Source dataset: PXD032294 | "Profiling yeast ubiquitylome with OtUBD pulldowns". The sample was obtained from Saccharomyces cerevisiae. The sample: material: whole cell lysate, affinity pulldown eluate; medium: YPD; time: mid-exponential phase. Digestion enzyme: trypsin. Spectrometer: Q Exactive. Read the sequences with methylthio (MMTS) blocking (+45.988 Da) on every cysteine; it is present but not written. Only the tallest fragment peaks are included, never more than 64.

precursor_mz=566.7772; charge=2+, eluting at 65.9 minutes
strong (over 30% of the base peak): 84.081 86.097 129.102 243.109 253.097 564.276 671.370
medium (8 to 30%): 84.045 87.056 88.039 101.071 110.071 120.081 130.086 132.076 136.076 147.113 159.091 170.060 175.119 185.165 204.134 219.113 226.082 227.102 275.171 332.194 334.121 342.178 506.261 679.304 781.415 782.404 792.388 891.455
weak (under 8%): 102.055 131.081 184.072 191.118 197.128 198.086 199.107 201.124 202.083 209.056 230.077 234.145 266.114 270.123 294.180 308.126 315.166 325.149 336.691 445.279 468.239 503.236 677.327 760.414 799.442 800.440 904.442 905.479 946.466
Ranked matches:
  WM[+15.9949]QPELQGK - 99%
Modified residues: oxidation on M2
Chemical formula: C50H77N13O15S
Mass error: +1.4 ppm
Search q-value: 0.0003
Protein match: Tyrosine-protein phosphatase YVH1 (YVH1, Q02256)
Taxon: Saccharomyces cerevisiae
Stretches of unproven order: P4-E5
Peaks accounted for: 84.045 (imm. E-H2O); 84.081 (imm. K-NH3); 86.097 (imm. L/I); 101.071 (imm. Q); 102.055 (imm. E); 129.102 (y1-H2O); 130.086 (y1-NH3); 147.113 (y1); 159.091 (imm. W); 204.134 (y2); 270.123 (b2-CH4SO); 315.166 (y3-NH3); 332.194 (y3); 334.121 (b2); 445.279 (y4); 671.370 (y6); 781.415 (y7-H2O); 782.404 (y7-NH3); 799.442 (y7); 946.466 (y8)